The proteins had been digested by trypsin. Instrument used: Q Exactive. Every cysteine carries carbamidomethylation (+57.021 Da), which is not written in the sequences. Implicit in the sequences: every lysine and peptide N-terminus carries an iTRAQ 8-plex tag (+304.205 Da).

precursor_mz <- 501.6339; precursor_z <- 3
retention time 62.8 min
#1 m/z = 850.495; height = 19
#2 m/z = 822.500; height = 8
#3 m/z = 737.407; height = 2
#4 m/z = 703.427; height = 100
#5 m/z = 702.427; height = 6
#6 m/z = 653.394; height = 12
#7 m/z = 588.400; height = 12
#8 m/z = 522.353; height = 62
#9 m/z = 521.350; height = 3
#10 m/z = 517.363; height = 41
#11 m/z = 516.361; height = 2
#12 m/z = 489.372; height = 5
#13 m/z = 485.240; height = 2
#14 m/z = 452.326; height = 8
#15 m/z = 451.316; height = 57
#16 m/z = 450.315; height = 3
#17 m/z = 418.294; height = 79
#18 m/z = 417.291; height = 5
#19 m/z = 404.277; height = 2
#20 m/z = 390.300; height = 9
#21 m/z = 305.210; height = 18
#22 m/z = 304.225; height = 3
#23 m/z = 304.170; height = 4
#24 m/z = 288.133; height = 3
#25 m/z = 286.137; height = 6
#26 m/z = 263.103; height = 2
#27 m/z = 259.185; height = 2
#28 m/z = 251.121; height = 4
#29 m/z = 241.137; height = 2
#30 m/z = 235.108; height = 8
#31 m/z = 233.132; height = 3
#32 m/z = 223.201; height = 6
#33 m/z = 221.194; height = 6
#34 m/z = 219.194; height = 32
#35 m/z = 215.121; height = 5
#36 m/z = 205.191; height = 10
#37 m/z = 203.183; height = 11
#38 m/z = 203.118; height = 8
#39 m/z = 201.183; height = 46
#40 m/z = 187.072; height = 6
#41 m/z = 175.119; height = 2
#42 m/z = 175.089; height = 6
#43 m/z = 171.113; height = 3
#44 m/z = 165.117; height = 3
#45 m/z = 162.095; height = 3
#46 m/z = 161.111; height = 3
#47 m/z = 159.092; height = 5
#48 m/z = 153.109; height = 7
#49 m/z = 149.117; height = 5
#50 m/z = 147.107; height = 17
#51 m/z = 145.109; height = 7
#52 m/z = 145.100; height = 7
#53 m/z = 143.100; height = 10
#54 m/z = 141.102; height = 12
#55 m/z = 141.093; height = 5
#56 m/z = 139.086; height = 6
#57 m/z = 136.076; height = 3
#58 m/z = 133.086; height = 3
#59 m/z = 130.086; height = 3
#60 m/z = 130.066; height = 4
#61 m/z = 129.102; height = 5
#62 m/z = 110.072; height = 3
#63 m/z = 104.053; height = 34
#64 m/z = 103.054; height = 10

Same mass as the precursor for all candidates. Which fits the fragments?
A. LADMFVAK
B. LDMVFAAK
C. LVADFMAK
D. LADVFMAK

Option C, LVADFMAK. b and y ions matched to peaks: 3 for A, 3 for B, 8 for C and 6 for D.

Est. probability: 0.99
Annotation: 104.053 = imm(M) | 171.113 = int. VA | 187.072 = int. AD | 235.108 = int. DF-CO | 263.103 = int. DF | 286.137 = int. VAD | 305.210 = intact tag | 390.300 = a1 | 418.294 = b1 | 451.316 = y1 | 489.372 = a2 | 517.363 = b2 | 522.353 = y2 | 588.400 = b3 | 653.394 = y3 | 703.427 = b4 | 822.500 = a5 | 850.495 = b5